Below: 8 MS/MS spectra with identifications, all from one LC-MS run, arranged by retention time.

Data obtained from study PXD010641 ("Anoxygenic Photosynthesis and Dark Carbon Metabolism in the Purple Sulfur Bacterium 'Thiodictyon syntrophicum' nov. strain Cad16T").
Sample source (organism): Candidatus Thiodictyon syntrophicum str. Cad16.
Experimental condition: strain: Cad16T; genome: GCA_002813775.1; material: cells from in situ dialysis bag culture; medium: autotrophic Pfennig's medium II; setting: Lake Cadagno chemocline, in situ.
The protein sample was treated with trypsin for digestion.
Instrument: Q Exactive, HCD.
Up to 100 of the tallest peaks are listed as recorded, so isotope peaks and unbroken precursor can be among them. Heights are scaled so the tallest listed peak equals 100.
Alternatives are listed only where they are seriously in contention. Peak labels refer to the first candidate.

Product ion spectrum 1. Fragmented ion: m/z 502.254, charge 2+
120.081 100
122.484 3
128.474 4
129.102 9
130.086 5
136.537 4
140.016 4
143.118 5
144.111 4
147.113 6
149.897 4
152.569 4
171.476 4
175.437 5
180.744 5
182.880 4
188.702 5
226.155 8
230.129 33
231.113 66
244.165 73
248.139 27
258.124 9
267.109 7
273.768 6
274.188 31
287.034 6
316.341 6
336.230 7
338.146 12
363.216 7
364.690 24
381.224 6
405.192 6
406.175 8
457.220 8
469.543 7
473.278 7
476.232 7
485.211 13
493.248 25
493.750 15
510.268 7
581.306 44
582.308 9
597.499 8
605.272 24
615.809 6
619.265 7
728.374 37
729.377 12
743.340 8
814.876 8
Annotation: immonium F = 120.081, y1-H2O+ = 129.102, y1-NH3+ = 130.086, y1+ = 147.113, y2-H2O+ = 226.155, y2+ = 244.165, a2+ = 248.139, b2-H2O+ = 258.124, int. EH = 267.109, int. AEH = 338.146, y3-H2O+ = 363.216, y6++ = 364.690, y3+ = 381.224, b3-H2O+ = 405.192, b3-NH3+ = 406.175, b4-H2O+ = 476.232, int. FAEH = 485.211, precursor-H2O++ = 493.248, precursor-H2O++ iso1 = 493.750, y4+ = 510.268, y5+ = 581.306, y5+ iso1 = 582.308, b5-H2O+ = 605.272, y6+ = 728.374, y6+ iso1 = 729.377
Peptide call: QFFAEHPK (very high, 99%)
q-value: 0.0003
Precursor neutral mass: 1002.493 Da
Stretches of unproven order: Q1-F2

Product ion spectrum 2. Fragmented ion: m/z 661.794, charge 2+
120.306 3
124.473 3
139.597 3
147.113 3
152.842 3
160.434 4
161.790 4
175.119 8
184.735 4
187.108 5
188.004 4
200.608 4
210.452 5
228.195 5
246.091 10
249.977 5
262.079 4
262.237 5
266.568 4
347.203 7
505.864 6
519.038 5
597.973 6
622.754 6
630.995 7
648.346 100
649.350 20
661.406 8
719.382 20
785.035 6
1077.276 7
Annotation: y1+ = 175.119, b2+ = 246.091, y3+ = 347.203, y6+ = 648.346, y6+ iso1 = 649.350, y7+ = 719.382
Peptide call: MNDDQAPGFATR (high, 90%)
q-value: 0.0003
Precursor neutral mass: 1321.573 Da
Stretches of unproven order: M1-N2, D3-Q5, P7-F9, A10-T11

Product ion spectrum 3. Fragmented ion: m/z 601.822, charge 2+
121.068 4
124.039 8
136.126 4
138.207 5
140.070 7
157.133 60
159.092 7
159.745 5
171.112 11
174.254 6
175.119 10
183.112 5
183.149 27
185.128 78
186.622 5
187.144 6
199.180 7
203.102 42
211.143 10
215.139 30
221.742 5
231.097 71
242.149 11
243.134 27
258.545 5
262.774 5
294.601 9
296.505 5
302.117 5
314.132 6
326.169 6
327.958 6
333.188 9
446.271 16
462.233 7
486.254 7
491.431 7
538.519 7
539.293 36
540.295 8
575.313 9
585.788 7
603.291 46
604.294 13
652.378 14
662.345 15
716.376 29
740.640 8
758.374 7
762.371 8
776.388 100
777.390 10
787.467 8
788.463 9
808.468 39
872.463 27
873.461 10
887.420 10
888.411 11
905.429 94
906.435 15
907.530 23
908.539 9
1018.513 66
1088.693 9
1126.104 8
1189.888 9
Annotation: a2+ = 157.133, y1+ = 175.119, b2+ = 185.128, int. LE-CO = 215.139, int. LE = 243.134, y3+ = 333.188, y4+ = 446.271, y5+ = 575.313, y6+ = 662.345, y7-H2O+ = 758.374, y7+ = 776.388, y7+ iso1 = 777.390, y8-H2O+ = 887.420, y8-NH3+ = 888.411, y8+ = 905.429, y8+ iso1 = 906.435, y9+ = 1018.513
Peptide call: ALLENSELSAR (very high, 99%)
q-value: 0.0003
Precursor neutral mass: 1201.629 Da
Stretches of unproven order: A1-L2, S9-A10

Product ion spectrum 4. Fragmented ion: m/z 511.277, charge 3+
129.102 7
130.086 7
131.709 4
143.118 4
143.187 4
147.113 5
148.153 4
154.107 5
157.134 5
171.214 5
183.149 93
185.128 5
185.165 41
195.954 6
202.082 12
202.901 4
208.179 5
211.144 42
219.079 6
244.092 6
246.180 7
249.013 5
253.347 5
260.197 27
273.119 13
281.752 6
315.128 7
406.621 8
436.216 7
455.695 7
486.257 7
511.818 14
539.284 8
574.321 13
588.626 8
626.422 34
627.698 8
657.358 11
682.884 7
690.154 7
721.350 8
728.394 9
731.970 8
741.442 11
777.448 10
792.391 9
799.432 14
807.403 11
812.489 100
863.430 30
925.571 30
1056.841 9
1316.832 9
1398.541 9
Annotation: y1-H2O+ = 129.102, y1-NH3+ = 130.086, y1+ = 147.113, a2+ = 185.165, y2+ = 260.197, int. SNA = 273.119, int. AQD = 315.128, y4-NH3+ = 486.257, b6-NH3+ = 539.284, y5+ = 574.321, y6-CH4SO+ = 657.358, y6+ = 721.350, y7-CH4SO+ = 728.394, y7+ = 792.391, y8-CH4SO+ = 799.432, y8+ = 863.430
Peptide call: VLSNAALAAM[+15.9949]AQDLK (high, 90%)
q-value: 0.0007
Precursor neutral mass: 1530.809 Da
Stretches of unproven order: V1-L7, A11-D13

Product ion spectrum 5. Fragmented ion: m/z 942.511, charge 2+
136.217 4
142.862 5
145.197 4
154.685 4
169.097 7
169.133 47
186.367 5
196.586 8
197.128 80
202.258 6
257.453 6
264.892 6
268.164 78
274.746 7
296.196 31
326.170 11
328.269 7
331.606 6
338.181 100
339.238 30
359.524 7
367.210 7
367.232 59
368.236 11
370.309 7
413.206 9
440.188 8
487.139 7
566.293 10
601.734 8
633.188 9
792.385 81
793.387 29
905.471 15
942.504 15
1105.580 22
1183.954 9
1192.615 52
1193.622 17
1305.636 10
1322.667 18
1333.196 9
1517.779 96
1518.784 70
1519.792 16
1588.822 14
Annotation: int. AP = 169.097, a2+ = 169.133, b2+ = 197.128, int. PVA = 268.164, b3+ = 296.196, int. PVE = 326.170, y2+ = 338.181, a4+ = 339.238, b4+ = 367.232, b4+ iso1 = 368.236, y4+ = 566.293, y6+ = 792.385, y6+ iso1 = 793.387, y7+ = 905.471, precursor++ = 942.504, y9+ = 1105.580, y10+ = 1192.615, y10+ iso1 = 1193.622, y13+ = 1517.779, y13+ iso1 = 1518.784, y13+ iso2 = 1519.792, y14+ = 1588.822
Peptide call: VPVAPVESSLLPEIDYR (very high, 99%)
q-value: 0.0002
Precursor neutral mass: 1883.007 Da
Stretches of unproven order: V1-P2, P5-E7, S9-L10, P12-E13, I14-D15, Y16-R17

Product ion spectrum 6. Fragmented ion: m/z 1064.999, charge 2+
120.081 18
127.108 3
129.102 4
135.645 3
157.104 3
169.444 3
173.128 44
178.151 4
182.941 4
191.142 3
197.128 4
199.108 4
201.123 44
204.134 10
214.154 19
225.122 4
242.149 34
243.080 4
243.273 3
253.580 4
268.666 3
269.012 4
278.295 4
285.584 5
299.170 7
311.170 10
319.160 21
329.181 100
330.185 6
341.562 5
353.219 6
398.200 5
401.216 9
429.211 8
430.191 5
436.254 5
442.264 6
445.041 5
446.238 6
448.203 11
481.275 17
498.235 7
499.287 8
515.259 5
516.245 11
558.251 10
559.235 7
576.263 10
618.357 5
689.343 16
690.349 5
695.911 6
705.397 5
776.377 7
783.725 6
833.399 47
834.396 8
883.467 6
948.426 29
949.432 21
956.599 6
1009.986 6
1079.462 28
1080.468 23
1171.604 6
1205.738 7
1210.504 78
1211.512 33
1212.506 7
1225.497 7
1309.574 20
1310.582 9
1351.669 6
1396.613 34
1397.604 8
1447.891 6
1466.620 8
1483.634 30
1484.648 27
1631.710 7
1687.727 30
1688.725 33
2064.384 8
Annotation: immonium F = 120.081, y1-H2O+ = 129.102, a2+ = 173.128, b2+ = 201.123, y2+ = 204.134, int. IQ-CO = 214.154, int. IQ = 242.149, int. QLG = 299.170, b3-H2O+ = 311.170, y3+ = 319.160, b3+ = 329.181, b3+ iso1 = 330.185, y4-H2O+ = 430.191, b4+ = 442.264, int. QLGF = 446.238, y4+ = 448.203, b5-H2O+ = 481.275, b5+ = 499.287, y5-H2O+ = 558.251, y5-NH3+ = 559.235, y5+ = 576.263, y6+ = 689.343, y6+ iso1 = 690.349, y7+ = 776.377, y8+ = 833.399, y8+ iso1 = 834.396, y9+ = 948.426, y9+ iso1 = 949.432, y10+ = 1079.462, y10+ iso1 = 1080.468, y11+ = 1210.504, y11+ iso1 = 1211.512, y11+ iso2 = 1212.506, y12+ = 1309.574, y12+ iso1 = 1310.582, y13+ = 1396.613, y14-NH3+ = 1466.620, y14+ = 1483.634, y14+ iso1 = 1484.648, y16+ = 1687.727, y16+ iso1 = 1688.725
Peptide call: SIQLGFSSVMMDGSLQEDGK (very high, 99%)
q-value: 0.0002
Precursor neutral mass: 2127.983 Da
Stretches of unproven order: S1-I2, G19-K20

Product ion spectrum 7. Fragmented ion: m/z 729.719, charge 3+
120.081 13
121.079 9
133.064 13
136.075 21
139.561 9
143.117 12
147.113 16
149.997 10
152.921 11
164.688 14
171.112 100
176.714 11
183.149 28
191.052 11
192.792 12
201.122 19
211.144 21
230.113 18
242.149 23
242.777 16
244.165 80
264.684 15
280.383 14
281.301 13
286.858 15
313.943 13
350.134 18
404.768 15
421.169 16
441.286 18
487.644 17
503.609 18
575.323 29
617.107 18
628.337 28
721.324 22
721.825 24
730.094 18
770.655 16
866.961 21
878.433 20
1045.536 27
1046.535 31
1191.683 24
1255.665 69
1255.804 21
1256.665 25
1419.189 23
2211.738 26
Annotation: immonium Y = 136.075, a2+ = 143.117, y1+ = 147.113, b2+ = 171.112, b3+ = 242.149, y2+ = 244.165, int. YAD = 350.134, int. AYAD = 421.169, y5+ = 575.323, y12++ = 628.337, y10+ = 1045.536, y10+ iso1 = 1046.535, y12+ = 1255.665, y12+ iso1 = 1256.665
Peptide call: GLAYADIEVPLGEGQVM[+15.9949]LAPK (high, 90%)
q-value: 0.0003
Precursor neutral mass: 2186.135 Da
Stretches of unproven order: G1-L2, Y4-V9, P10-L11, G12-V16, M17-A19

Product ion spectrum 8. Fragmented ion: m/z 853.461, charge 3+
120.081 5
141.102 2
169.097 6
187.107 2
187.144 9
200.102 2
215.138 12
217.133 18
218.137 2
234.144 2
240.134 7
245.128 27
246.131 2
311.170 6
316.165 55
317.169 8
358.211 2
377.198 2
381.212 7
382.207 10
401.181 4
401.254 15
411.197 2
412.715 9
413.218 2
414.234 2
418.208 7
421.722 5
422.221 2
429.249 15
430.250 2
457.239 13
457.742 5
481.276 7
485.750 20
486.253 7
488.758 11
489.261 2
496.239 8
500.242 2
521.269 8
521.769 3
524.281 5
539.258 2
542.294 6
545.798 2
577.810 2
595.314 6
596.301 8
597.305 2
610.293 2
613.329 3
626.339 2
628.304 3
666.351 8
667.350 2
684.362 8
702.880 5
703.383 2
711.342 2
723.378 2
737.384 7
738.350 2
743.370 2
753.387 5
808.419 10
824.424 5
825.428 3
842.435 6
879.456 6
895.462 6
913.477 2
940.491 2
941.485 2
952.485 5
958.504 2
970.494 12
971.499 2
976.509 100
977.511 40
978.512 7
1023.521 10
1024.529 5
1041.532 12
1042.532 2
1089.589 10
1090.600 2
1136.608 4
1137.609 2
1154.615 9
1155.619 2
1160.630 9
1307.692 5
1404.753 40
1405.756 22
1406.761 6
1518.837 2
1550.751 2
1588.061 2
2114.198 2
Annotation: immonium F = 120.081, int. PA-CO = 141.102, int. PA = 169.097, a2+ = 187.144, int. AQ = 200.102, b2+ = 215.138, int. PF-CO = 217.133, int. PF-CO iso1 = 218.137, y2+ = 234.144, int. PAA = 240.134, int. PF = 245.128, int. PF iso1 = 246.131, int. PAAA = 311.170, int. PFA = 316.165, int. PFA iso1 = 317.169, int. LPF = 358.211, y3+ = 381.212, int. PAAAA = 382.207, b4+ = 414.234, int. ALPF = 429.249, int. ALPF iso1 = 430.250, int. PAAAAV = 481.276, y10++ = 488.758, y10++ iso1 = 489.261, y4+ = 496.239, b6-H2O+ = 524.281, b6+ = 542.294, y5+ = 595.314, b7-NH3+ = 596.301, b7-NH3+ iso1 = 597.305, b7+ = 613.329, y6+ = 666.351, y6+ iso1 = 667.350, b8+ = 684.362, y14++ = 702.880, y14++ iso1 = 703.383, y7+ = 737.384, b9-H2O+ = 753.387, y8+ = 808.419, b10-H2O+ = 824.424, b10-H2O+ iso1 = 825.428, b10+ = 842.435, y9+ = 879.456, b11-H2O+ = 895.462, b11+ = 913.477, b12-H2O+ = 952.485, y10-H2O+ = 958.504, b12+ = 970.494, b12+ iso1 = 971.499, y10+ = 976.509, y10+ iso1 = 977.511, y10+ iso2 = 978.512, b13-H2O+ = 1023.521, b13-H2O+ iso1 = 1024.529, b13+ = 1041.532, b13+ iso1 = 1042.532, y11+ = 1089.589, y11+ iso1 = 1090.600, b14-H2O+ = 1136.608, b14-H2O+ iso1 = 1137.609, b14+ = 1154.615, b14+ iso1 = 1155.619, y12+ = 1160.630, y13+ = 1307.692, y14+ = 1404.753, y14+ iso1 = 1405.756, y14+ iso2 = 1406.761
Peptide call: TLAQGAAASAAGALPFALPAAAAVDFSK (very high, 99%)
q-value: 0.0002
Precursor neutral mass: 2557.361 Da
Stretches of unproven order: T1-L2, A3-Q4, G5-A6, S9-A10, S27-K28